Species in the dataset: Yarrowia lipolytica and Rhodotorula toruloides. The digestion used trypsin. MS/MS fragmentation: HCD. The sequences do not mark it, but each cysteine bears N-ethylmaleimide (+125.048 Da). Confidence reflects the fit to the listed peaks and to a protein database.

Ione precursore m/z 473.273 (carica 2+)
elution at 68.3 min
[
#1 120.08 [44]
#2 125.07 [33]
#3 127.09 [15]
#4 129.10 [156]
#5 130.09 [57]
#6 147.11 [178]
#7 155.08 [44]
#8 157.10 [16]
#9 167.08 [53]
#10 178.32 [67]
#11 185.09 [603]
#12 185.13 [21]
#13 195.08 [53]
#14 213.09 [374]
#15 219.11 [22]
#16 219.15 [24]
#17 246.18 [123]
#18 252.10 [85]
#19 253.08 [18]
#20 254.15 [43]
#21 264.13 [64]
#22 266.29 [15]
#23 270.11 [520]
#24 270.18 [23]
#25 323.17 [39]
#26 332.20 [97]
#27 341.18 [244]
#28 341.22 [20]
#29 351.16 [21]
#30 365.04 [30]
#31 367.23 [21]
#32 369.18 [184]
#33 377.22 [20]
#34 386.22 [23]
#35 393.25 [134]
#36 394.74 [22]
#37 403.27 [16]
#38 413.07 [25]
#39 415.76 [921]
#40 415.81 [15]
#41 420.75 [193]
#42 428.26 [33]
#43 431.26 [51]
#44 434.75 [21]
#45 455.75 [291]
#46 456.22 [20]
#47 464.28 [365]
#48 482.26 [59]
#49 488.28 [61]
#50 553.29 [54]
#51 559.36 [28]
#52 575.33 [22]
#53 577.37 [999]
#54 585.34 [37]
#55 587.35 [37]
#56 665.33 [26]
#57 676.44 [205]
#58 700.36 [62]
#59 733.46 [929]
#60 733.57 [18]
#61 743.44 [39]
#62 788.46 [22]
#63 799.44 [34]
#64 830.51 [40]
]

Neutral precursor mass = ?
(m/z − 1.00728) × 2 = 944.531 Da.

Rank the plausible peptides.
{"DPGVLAFVK": "very high"}

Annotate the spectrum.
577.37 [y5], 733.46 [y7], 415.76 [y8^2+], 185.09 [a2], 270.11 [b3], 213.09 [b2], 464.28 [y4], 341.18 [a4], 676.44 [y6], 369.18 [b4], 147.11 [y1], 129.10 [y1-H2O], 393.25 [y3], 246.18 [y2], 332.20 [internal LAF], 252.10 [b3-H2O], 700.36 [b7], 482.26 [b5], 130.09 [y1-NH3], 553.29 [b6], 195.08 [b2-H2O], 431.26 [internal VLAF], 155.08 [internal PG], 120.08 [imm(F)], 254.15 [internal PGV], 830.51 [y8], 585.34 [internal PGVLAF], 799.44 [b8], 270.18 [internal GVL], 219.11 [internal AF], 351.16 [b4-H2O], 185.13 [internal LA], 367.23 [y7^2+], 341.22 [internal GVLA], 157.10 [internal GV], 127.09 [internal PG-CO]

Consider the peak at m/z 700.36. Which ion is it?
The peak at m/z 700.36 is b7: the first 7 residues (DPGVLAF), charge 1+.

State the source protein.
uS12 prolyl 3,4-dihydroxylase (Rt10032_c20g6327, A0A511KPM2, Rhodotorula toruloides), residues 600 to 608; the same sequence is also encoded elsewhere (other genes: 1).